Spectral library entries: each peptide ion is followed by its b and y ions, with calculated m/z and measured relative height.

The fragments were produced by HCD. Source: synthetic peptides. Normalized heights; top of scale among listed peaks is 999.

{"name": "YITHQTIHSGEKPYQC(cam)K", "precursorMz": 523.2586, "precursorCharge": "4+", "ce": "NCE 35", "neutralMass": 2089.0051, "mzs": [147.113,277.155,307.143,348.163,380.193,411.861,505.242,515.261,548.758,571.611,598.265,605.293,617.288,642.988,643.320,695.318,724.354,788.383], "intensities": [429,297,251,195,297,334,339,160,530,787,275,999,416,252,372,587,257,316], "assignment": ["y1","b2","y2","y5²⁺","b10³⁺","y10³⁺","y8²⁺","b4","y9²⁺","y14³⁺","y4","y15³⁺","y10²⁺","y16³⁺","b5","y5","y12²⁺","y13²⁺"]}

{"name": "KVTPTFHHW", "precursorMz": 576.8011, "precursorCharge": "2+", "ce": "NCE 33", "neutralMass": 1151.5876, "mzs": [205.097,228.171,329.218,342.156,364.169,406.227,412.696,463.219,474.756,479.215,626.283,674.387,727.331,811.446,824.384,925.432,948.505,1024.500], "intensities": [257,306,318,999,21,16,264,190,176,326,112,41,126,339,770,622,33,179], "assignment": ["y1","b2","b3","y2","y5²⁺","b7²⁺","y6²⁺","y7²⁺","b8²⁺","y3","y4","b6","y5","b7","y6","y7","b8","y8"]}

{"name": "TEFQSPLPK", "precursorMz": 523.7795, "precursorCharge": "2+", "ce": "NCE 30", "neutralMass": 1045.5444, "mzs": [147.113,231.098,244.166,357.250,378.166,408.734,454.302,506.225,541.334,593.257,669.393,803.393,816.461,945.504], "intensities": [99,906,418,20,80,232,145,40,381,28,299,52,999,48], "assignment": ["y1","b2","y2","y3","b3","y7²⁺","y4","b4","y5","b5","y6","b7","y7","y8"]}

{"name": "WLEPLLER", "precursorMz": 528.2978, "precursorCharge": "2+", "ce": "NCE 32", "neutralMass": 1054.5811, "mzs": [175.119,300.171,304.162,314.195,417.246,429.213,530.330,627.382,756.425,869.509], "intensities": [100,247,35,77,51,104,68,999,757,310], "assignment": ["y1","b2","y2","y5²⁺","y3","b3","y4","y5","y6","y7"]}

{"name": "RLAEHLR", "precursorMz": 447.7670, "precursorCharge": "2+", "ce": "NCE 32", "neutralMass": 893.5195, "mzs": [175.119,270.192,288.203,304.169,341.230,360.711,369.716,425.262,470.272,554.305,607.331,625.342,720.415,738.426], "intensities": [999,17,87,438,34,59,78,399,467,68,579,375,347,541], "assignment": ["y1","b2","y2","b5²⁺","b3","b6²⁺","y6²⁺","y3","b4","y4","b5","y5","b6","y6"]}

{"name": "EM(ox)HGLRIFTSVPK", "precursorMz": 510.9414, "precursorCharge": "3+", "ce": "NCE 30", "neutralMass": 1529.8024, "mzs": [147.113,244.166,277.085,343.234,370.679,414.144,430.266,474.287,500.755,530.829,531.314,551.279,559.340,594.795,627.870,644.329,678.382,1188.583,1287.651], "intensities": [193,999,45,12,14,16,10,47,56,81,88,54,275,180,333,12,11,47,8], "assignment": ["y1","y2","b2","y3","b6²⁺","b3","y4","y8²⁺","b8²⁺","y9²⁺","y5","b9²⁺","y10²⁺","b10²⁺","y11²⁺","b11²⁺","y6","b10","b11"]}